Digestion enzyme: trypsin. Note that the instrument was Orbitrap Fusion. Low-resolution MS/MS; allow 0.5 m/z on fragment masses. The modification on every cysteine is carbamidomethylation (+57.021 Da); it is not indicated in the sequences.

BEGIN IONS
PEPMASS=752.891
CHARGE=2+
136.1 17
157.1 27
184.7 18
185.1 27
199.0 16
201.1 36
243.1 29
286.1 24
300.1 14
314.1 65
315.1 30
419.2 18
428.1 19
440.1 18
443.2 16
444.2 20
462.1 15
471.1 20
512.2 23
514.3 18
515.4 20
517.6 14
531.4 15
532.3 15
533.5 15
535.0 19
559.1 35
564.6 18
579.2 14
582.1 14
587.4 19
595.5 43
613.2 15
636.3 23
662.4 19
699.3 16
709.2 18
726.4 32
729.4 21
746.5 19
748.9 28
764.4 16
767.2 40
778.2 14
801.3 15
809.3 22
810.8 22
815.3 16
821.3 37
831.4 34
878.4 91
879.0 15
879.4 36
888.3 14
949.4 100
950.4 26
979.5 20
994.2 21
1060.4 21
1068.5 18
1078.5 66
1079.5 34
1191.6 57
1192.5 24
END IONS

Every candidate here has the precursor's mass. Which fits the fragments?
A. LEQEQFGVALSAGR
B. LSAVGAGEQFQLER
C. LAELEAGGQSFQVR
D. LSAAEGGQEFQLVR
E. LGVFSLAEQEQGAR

Answer C: LAELEAGGQSFQVR. How many b and y ions does each candidate match? 1 for A, 3 for B, 10 for C, 5 for D and 2 for E.

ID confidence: 0.99
Fragment ions:
| m/z | ion |
|---|---|
| 636.3 | y5 |
| 764.4 | y6 |
| 821.3 | y7 |
| 878.4 | y8 |
| 949.4 | y9 |
| 1078.5 | y10 |
| 1191.6 | y11 |
| 185.1 | b2 |
| 314.1 | b3 |
| 532.3 | y4-NH3 |
| 1060.4 | y10-H2O |
| 157.1 | a2 |
| 286.1 | a3 |
| 950.4 | y9 13C |
| 1079.5 | y10 13C |
| 1192.5 | y11 13C |